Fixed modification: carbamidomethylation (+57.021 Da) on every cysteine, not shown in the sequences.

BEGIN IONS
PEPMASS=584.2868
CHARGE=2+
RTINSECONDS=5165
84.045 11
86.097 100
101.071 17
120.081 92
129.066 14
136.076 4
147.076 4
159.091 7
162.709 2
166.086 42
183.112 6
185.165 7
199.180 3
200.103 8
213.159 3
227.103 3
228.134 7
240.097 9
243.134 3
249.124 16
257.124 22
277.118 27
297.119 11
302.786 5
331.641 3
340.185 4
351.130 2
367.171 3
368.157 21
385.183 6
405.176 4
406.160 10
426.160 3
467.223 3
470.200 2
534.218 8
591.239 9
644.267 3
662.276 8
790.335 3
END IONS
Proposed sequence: FEEQGAQVLF [99%]
PTMs: none; Mass error: -1.5 ppm; Bonds covered: 7 of 9; Protein: Peroxiredoxin TSA1 (TSA1, P34760); Position in protein: 62-71; Peptide ends: one end was not made by the enzyme
Peak assignments:
mz,ion
166.086,y1
277.118,b2
406.160,b3
534.218,b4
591.239,b5
662.276,b6
790.335,b7
644.267,b6-H2O
249.124,a2
129.066,internal-GA
185.165,internal-VL-CO
200.103,internal-AQ
213.159,internal-VL
228.134,internal-QV
257.124,internal-QGA
385.183,internal-QGAQ
84.045,imm E-H2O
86.097,imm L/I
101.071,imm Q
120.081,imm F

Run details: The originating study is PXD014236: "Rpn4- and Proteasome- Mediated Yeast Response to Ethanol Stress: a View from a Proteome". The specimen is from Saccharomyces cerevisiae. Proteins were proteolysed with trypsin. The peptides were measured on Q Exactive HF.